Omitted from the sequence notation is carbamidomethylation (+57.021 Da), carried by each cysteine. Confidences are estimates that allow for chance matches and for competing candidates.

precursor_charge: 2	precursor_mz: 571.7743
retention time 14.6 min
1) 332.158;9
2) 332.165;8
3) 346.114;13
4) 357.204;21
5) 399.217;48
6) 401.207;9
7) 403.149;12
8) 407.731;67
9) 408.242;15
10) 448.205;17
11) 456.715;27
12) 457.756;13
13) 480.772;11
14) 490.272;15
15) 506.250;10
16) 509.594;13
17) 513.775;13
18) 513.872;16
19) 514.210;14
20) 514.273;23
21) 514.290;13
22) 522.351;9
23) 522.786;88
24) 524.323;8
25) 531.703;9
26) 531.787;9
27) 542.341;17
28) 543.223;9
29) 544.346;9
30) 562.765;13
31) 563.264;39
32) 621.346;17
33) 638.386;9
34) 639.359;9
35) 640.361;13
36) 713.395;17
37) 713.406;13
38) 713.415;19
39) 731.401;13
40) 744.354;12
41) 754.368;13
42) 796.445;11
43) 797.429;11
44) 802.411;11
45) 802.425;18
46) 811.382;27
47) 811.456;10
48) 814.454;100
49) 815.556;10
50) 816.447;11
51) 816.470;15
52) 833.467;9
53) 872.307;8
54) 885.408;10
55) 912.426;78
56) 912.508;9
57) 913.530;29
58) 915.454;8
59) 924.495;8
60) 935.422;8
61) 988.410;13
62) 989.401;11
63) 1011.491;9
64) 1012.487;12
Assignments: y8-98 = 814.454, precursor-98(2+) = 522.786, y8 = 912.426, y8-98(2+) = 407.731, precursor-17(2+) = 563.264, y9-98 = 913.530, y8(2+) = 456.715, y7 = 811.382, y7-98(2+) = 357.204, y8-17(2+) = 448.205, y5-98 = 542.341, y7-98 = 713.406, precursor-18(2+) = 562.765, y6 = 754.368, y9(2+) = 506.250, b6-17 = 543.223, y9 = 1011.491, b3 = 332.165
Top candidate: MVTGNGS[Phospho]LKR
Estimated probability: 99%
Monoisotopic mass: 1141.5315 Da | Bonds covered: 4 of 9 | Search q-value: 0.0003

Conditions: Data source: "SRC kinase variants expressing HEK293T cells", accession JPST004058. In terms of species, the sample is from Homo sapiens. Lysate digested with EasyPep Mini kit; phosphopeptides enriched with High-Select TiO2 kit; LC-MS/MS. Sample details: strain: HEK293T; material: cell lysate; extract: TiO2 phosphopeptide enrichment. The proteins were cleaved with trypsin.